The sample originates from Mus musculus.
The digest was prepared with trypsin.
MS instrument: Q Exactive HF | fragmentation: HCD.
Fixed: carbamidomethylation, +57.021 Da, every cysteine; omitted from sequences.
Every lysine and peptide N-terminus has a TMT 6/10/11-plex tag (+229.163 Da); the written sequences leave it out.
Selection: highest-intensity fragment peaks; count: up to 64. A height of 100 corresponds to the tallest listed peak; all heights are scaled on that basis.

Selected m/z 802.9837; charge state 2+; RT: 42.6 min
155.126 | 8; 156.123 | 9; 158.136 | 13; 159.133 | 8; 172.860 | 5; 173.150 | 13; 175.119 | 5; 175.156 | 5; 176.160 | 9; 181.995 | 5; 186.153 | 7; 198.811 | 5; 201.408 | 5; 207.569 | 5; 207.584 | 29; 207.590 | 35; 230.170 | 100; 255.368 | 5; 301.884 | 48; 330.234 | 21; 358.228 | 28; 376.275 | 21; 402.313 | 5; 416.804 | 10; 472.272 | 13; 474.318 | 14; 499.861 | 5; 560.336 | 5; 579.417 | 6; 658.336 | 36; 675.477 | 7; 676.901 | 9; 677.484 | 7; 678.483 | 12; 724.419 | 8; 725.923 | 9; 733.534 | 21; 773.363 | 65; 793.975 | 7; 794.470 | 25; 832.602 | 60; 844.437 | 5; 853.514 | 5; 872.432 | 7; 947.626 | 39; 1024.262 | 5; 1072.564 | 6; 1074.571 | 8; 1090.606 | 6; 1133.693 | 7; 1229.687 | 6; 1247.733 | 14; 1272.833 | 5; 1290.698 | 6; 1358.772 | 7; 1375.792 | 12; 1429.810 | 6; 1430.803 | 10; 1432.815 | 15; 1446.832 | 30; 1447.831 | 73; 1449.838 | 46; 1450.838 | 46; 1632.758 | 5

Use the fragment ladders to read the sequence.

The precursor's neutral mass is 1603.953 Da, given m/z 802.9837 and charge 2+.

From a start of water plus a proton (19.018), the y ions read from the C-terminal end:
y1 376.275: +357.257 = K(+229.16)
y2 733.534: +357.259 = K(+229.16)
y3 832.602: +99.068 = V
y4 947.626: +115.024 = D
y(n) 1133.693: +186.067 = a mass that would fit W, or A + D, or E + G
y(n) 1247.733: +114.040 = N
From: last y ion; to: whole peptide (MH+); difference: 357.23 = Q with the terminal +229.16

We read the b series from the N-terminus, starting from a proton (1.007):
b1 358.228: +357.221 = Q with the terminal +229.16
b2 472.272: +114.044 = N
b(n) 658.336: +186.064 = a mass that would fit W, or A + D, or E + G
b(n) 773.363: +115.027 = D
b(n) 872.432: +99.069 = V
b(n) 1229.687: +357.255 = K(+229.16)
From the last b ion to the whole peptide (MH+ - H2O): 357.26 = K(+229.16)

That gives QN[gap 186.064]DVKK; these steps do not settle the rest.

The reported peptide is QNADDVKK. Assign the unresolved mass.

Gap 186.064 -> AD (186.064)
Its calculated mass is 1603.950 Da, and the precursor gives 1603.953.

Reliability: high
Fragment assignments: 376.275 y1, 733.534 y2, 832.602 y3, 947.626 y4, 474.318 y4++, 1133.693 y6, 1247.733 y7, 358.228 b1, 472.272 b2, 658.336 b4, 773.363 b5, 872.432 b6, 1229.687 b7, 330.234 a1, 844.437 a6, 793.975 precursor-H2O++, 794.470 precursor-NH3++, 230.170 tag ion